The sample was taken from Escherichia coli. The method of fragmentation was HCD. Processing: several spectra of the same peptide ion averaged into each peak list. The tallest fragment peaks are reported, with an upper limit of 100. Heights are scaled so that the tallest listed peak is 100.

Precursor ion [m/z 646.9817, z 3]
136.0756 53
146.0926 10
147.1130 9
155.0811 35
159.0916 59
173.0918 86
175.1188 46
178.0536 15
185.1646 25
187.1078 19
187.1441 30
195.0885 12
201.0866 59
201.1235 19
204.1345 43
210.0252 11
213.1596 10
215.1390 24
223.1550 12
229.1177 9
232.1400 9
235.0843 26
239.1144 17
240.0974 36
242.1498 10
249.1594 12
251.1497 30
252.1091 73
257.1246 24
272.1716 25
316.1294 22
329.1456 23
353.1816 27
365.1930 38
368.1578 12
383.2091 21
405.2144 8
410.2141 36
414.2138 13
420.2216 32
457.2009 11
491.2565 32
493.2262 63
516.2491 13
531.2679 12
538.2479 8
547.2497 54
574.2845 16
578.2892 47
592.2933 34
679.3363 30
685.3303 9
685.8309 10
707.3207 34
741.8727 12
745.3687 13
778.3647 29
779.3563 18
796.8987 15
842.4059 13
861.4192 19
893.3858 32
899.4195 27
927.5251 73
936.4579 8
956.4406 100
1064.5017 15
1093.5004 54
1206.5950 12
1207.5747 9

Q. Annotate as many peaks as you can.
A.
y1 +R: 175.1188
y2 +G: 232.1400
y4 +TS: 420.2216
y5 +A: 491.2565
y6 +S: 578.2892
y7 +T: 679.3363
y8 +Y: 842.4059
y9 +G: 899.4195
y10 +G: 956.4406
y11 +H: 1093.5004
y11++: 547.2497
y12 +I: 1206.5950
y13++ +Y: 685.3303
y14++ +L: 741.8727
b2 +AE: 201.0866
b3 +Q: 329.1456
b4 +Q: 457.2009
y11-H2O++: 538.2479
y15-H2O++: 796.8987
y16-NH3++: 861.4192
a2: 173.0918
int HGG: 252.1091
int IHGG: 365.1930
int QLY: 405.2144
int YIH: 414.2138
immonium Y: 136.0756
y13++ isotope: 685.8309

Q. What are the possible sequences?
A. AEQQLYIHGGYTSATSGR (prob. 0.99)

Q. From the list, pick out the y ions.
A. y1, y2, y4, y5, y6, y7, y8, y9, y10, y11, y12, y13 and y14.

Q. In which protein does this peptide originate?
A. Betaine aldehyde dehydrogenase (betB, P17445), residues 5 to 22.

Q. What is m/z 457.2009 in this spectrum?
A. The identity of the m/z 457.2009 peak is b4: the first 4 residues (AEQQ), charge 1+.